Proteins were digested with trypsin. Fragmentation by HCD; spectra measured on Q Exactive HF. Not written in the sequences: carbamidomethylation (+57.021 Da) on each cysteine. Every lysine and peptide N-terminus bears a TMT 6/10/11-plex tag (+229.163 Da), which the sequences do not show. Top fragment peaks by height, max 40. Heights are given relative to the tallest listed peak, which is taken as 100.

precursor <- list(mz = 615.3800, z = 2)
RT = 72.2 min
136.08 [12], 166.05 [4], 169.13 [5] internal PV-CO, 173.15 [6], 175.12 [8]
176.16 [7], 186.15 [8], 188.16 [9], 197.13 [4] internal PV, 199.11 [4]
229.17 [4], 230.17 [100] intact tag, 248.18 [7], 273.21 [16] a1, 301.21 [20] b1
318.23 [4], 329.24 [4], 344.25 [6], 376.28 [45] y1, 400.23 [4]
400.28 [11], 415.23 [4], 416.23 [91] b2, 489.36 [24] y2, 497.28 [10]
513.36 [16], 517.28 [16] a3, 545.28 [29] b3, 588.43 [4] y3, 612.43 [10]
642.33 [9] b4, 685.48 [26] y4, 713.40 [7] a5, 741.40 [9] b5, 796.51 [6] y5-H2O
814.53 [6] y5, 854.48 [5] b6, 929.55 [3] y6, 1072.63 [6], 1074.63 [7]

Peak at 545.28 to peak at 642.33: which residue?
The step is 97.05; proline (P) has residue mass 97.05 and matches it.

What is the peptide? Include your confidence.
ADEPVLK (0.99)